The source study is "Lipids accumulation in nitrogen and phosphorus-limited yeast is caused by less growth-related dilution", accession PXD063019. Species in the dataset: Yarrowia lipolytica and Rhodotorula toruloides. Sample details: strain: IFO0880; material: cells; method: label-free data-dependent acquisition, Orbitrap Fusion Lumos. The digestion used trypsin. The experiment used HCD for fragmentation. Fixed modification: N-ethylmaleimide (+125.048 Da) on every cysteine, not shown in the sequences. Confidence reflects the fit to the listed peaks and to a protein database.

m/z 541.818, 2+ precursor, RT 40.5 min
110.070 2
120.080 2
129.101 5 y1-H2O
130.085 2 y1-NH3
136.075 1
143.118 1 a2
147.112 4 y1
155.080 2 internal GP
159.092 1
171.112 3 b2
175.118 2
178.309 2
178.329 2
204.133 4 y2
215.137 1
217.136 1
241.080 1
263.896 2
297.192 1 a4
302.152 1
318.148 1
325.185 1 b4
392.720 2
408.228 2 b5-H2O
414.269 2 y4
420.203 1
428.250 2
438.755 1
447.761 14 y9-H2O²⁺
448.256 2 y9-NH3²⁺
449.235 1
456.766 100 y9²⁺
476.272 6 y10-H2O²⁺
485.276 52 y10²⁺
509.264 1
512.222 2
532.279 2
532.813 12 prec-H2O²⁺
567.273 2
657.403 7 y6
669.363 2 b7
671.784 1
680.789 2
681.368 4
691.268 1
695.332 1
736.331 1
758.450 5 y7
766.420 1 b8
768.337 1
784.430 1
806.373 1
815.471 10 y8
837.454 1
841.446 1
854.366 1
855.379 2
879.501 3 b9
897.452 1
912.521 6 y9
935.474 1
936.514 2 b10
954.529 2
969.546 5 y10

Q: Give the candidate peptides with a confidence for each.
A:
* LGPGTSRPIGK [almost certain]

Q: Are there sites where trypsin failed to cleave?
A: Zero missed sites.

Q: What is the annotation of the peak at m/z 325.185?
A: The ion b4 gives the peak at m/z 325.185; it corresponds to the first 4 residues (LGPG), charge 1+.